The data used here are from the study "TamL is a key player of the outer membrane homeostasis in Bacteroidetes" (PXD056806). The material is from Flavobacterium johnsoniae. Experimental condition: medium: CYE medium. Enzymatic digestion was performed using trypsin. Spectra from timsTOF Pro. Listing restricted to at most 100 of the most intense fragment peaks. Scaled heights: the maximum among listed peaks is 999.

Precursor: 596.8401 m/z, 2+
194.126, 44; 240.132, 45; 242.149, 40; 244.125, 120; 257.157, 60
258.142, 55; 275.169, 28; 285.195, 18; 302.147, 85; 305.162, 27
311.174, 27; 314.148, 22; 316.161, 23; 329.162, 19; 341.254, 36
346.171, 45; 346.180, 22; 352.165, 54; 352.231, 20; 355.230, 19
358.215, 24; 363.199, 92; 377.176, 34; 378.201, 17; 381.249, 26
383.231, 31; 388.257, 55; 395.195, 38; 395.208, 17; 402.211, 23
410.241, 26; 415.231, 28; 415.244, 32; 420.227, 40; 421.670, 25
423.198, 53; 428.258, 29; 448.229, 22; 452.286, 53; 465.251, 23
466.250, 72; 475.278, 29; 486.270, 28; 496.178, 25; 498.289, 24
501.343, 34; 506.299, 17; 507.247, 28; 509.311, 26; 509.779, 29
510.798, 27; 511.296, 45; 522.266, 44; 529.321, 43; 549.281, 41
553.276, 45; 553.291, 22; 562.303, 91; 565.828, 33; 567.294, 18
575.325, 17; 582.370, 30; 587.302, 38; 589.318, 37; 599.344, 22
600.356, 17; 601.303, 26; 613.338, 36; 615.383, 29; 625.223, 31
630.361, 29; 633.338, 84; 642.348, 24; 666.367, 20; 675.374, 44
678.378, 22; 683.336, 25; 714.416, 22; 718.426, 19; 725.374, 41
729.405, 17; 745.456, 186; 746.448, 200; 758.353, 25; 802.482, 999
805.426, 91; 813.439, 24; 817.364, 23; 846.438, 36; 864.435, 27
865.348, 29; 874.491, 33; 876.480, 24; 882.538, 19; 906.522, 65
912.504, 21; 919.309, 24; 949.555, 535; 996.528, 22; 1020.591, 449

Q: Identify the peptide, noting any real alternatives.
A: {"TAAFGFPLIQK": "99%"}

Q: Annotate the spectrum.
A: y7 at 802.48 | y8 at 949.56 | y9 at 1020.59 | y6 at 745.46 | b3 at 244.13 | b8 at 805.43 | y2-NH3 at 258.14 | y3 at 388.26 | internal FGF at 352.17 | internal PLIQ at 452.29 | internal IQ at 242.15 | y4 at 501.34 | y8(2+) at 475.28 | y2 at 275.17 | y9(2+) at 510.80 | internal FPL at 358.22

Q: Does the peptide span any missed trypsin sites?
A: Count: 0.

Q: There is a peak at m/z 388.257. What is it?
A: The peak at m/z 388.257 belongs to y3, i.e. the last 3 residues (IQK), charge 1+.

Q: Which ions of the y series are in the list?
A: y2, y3, y4, y6, y7, y8 and y9.